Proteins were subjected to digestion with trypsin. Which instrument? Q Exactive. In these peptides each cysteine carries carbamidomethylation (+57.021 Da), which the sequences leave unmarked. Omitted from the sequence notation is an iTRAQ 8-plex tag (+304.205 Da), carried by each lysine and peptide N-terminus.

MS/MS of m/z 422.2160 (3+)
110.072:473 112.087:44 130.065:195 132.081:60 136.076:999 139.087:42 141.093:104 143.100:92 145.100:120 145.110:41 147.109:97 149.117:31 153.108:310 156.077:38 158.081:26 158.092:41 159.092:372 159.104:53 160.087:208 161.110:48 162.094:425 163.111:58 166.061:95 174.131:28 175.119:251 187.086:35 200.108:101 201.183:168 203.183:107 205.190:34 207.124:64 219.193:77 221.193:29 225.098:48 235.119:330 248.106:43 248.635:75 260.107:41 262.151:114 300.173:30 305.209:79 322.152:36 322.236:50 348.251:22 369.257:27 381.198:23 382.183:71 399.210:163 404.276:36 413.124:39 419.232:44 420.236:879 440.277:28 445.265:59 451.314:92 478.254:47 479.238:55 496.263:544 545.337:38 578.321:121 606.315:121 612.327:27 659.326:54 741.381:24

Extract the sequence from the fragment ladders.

The 3+ precursor at m/z 422.2160 corresponds to a neutral mass of 1263.626 Da.

y series, reading in from the C-terminus, initial value water plus a proton (19.018):
y1 175.119: +156.101 = R
y2 262.151: +87.032 = S
y3 399.210: +137.059 = H
y4 496.263: +97.053 = P
y5 659.326: +163.063 = Y
Interval from the last y ion to the full peptide (MH+): 605.31 = a gap (could be D + W, after taking off the terminal +304.21, in either order)

b series, N-terminal residue first, counted from a proton (1.007):
b1 420.236: +419.229 = D with the terminal +304.21
b2 606.315: +186.079 = W

The peptide that matches is DWYPHSR, with a calculated mass of 1263.630 Da.

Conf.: 99%
What each peak is: y1 = 175.119; y2 = 262.151; y3 = 399.210; y3^2 = 200.108; y4 = 496.263; y4^2 = 248.635; y5 = 659.326; b1 = 420.236; b2 = 606.315; y1-NH3 = 158.092; y3-H2O = 381.198; y3-NH3 = 382.183; y4-H2O = 478.254; y4-NH3 = 479.238; a2 = 578.321; a3 = 741.381; int PH-CO = 207.124; int HS = 225.098; int PH = 235.119; int PHS = 322.152; H immonium = 110.072; R-NH3 immonium = 112.087; Y immonium = 136.076; W immonium = 159.092